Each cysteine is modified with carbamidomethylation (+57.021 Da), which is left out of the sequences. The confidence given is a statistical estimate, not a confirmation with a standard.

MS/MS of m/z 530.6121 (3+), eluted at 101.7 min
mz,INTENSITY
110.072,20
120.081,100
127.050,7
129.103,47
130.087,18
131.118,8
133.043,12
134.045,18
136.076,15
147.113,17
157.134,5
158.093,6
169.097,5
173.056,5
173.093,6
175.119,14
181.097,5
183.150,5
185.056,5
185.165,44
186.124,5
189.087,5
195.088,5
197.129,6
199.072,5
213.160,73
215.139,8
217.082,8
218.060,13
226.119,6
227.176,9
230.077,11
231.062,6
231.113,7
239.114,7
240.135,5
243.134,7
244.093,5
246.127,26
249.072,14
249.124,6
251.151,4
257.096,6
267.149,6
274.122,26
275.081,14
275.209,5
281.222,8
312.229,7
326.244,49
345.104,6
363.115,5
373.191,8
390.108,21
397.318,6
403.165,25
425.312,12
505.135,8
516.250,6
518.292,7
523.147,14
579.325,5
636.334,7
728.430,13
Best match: DDMIHHLPLLTER
Assignment confidence: strong, 90%
Molecular formula: C69H112N20O21S
Matched intensity: 8%
Measured neutral mass: 1588.814 Da
Explained peaks:
m/z 110.072: imm. H
m/z 158.093: y1-NH3
m/z 175.119: y1
m/z 231.062: b2
m/z 518.292: y4
m/z 728.430: y6

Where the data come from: The sample was obtained from Mus musculus. Conditions of this sample: strain: C57BL/6J; material: isolated lung alveolar type 2 cells; genotype: wild type (WT/CreERT). Digestion enzyme: trypsin. Fragmentation was carried out by HCD, with Q Exactive HF as the instrument.